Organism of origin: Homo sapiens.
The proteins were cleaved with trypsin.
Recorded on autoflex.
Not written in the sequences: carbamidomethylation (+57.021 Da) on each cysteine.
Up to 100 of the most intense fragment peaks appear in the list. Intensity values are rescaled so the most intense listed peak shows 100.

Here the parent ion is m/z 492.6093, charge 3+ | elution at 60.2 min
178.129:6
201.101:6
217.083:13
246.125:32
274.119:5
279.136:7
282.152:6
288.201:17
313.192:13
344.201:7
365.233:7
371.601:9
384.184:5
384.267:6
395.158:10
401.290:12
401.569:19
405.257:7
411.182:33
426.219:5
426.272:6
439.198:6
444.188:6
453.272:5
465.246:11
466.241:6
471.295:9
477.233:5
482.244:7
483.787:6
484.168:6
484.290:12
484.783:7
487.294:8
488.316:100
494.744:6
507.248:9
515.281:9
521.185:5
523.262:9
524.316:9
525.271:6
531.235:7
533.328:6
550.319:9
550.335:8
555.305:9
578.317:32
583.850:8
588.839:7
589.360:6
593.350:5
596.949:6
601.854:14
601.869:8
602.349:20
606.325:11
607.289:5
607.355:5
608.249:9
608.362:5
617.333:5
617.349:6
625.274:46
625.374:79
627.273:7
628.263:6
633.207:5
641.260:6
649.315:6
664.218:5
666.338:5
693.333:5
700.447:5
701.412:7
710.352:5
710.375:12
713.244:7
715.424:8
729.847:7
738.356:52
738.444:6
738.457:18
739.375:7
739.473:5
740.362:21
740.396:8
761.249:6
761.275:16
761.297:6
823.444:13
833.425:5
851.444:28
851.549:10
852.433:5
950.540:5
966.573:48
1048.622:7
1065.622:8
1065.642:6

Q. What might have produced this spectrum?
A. CLHVDLLHSILR, 0.99

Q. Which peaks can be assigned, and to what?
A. y4 (488.32), y5 (625.37), b6 (738.36), y8 (966.57), b5 (625.27), b3 (411.18), a2 (246.13), b7 (851.44), y10+++ (401.57), y6 (738.46), y2 (288.20), y10++ (601.85), y5++ (313.19), a7 (823.44), y3 (401.29), int(LHVD) (465.25), y7 (851.55), y9-H2O++ (524.32), y4-NH3 (471.30), y9-NH3 (1048.62), y8++ (483.79), y7++ (426.27), y9 (1065.64), y3-NH3 (384.27), y9++ (533.33), y5-NH3 (608.36), b7++ (426.22), b7-H2O (833.43), b2 (274.12), y10-NH3++ (593.35)